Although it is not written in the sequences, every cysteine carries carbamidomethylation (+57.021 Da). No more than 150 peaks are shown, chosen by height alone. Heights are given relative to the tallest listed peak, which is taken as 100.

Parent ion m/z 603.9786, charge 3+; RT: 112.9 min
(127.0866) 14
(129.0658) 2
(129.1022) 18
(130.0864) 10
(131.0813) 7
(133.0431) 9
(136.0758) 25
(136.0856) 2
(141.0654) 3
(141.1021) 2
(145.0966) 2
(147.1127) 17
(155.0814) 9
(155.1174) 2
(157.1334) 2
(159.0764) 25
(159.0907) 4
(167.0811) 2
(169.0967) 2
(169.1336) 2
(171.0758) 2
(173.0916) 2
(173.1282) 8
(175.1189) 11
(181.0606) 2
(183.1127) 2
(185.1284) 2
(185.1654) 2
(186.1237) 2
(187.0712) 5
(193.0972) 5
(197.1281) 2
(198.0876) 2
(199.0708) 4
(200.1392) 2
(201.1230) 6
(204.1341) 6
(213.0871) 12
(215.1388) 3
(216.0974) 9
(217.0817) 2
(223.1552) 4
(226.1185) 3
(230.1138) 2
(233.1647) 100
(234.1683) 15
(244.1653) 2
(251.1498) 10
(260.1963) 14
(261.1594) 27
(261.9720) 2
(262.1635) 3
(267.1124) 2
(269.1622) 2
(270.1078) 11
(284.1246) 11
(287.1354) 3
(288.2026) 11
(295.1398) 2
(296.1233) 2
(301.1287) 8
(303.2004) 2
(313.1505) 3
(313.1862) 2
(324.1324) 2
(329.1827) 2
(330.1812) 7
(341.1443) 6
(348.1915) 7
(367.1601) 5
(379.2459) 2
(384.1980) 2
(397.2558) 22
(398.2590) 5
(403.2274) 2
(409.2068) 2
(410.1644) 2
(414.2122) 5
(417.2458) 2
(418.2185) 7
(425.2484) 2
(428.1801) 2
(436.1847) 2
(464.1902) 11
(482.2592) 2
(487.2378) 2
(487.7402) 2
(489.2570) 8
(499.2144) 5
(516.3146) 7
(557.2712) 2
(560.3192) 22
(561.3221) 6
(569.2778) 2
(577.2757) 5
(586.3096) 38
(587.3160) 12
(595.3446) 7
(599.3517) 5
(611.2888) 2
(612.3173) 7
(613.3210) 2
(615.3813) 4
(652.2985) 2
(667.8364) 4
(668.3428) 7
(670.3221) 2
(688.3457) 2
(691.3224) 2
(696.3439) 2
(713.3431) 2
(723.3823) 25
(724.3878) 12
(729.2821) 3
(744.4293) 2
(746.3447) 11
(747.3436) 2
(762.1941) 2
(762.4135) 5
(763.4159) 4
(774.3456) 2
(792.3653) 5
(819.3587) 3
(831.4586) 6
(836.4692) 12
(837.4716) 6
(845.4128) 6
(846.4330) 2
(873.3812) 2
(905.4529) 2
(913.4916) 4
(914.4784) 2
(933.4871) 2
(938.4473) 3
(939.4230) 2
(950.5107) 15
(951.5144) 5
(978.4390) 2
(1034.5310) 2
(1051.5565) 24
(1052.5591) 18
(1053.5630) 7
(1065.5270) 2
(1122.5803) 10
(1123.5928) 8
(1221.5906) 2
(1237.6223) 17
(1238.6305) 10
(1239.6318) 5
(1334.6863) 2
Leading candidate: FLSAGPN[Deamidated]ATNLYYHLK - 98%
Modified residues: deamidation on N7 | Calculated monoisotopic mass: 1808.9097 Da | Error: +2.3 ppm | Cleavages seen: 12 of 15 | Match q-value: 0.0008 | Neutral mass: 1808.914 Da
Matched peaks: 127.0866 int GP-CO, 129.0658 int AG, 129.1022 y1-H2O, 130.0864 y1-NH3, 131.0813 int SA-CO, 136.0758 imm Y, 141.0654 int SA-H2O, 145.0966 int AT-CO, 147.1127 y1, 155.0814 int GP, 159.0764 int SA, 173.0916 int AT, 173.1282 int LS-CO, 183.1127 int LS-H2O, 187.0712 int N[Deamidated]A, 198.0876 int TN-H2O, 201.1230 int LS, 213.0871 int PN[Deamidated], 216.0974 int TN, 223.1552 int HL-CO, 226.1185 int AGP, 233.1647 a2, 234.1683 a2 M+1, 251.1498 int HL, 260.1963 y2, 261.1594 b2, 262.1635 b2 M+1, 270.1078 int GPN[Deamidated], 284.1246 int PN[Deamidated]A, 287.1354 int ATN, 301.1287 int YH, 313.1505 int SAGP, 329.1827 int TNL, 330.1812 b3-H2O, 341.1443 int AGPN[Deamidated], 348.1915 b3, 379.2459 y3-H2O, 397.2558 y3, 398.2590 y3 M+1, 414.2122 int YHL, 464.1902 int YYH, 499.2144 int PN[Deamidated]ATN, 560.3192 y4, 561.3221 y4 M+1, 577.2757 int LYYH, 667.8364 y11++, 670.3221 b7-H2O, 723.3823 y5, 724.3878 y5 M+1, 836.4692 y6, 837.4716 y6 M+1, 933.4871 y7-NH3, 950.5107 y7, 951.5144 y7 M+1, 1034.5310 y8-NH3, 1051.5565 y8, 1052.5591 y8 M+1, 1053.5630 y8 M+2, 1237.6223 y10, 1238.6305 y10 M+1, 1239.6318 y10 M+2

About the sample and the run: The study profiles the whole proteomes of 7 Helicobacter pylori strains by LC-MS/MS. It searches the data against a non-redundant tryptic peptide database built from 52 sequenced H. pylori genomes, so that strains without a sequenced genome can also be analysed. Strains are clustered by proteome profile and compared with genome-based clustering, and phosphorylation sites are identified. Sample conditions: organism: Helicobacter pylori. Digestion was done with trypsin.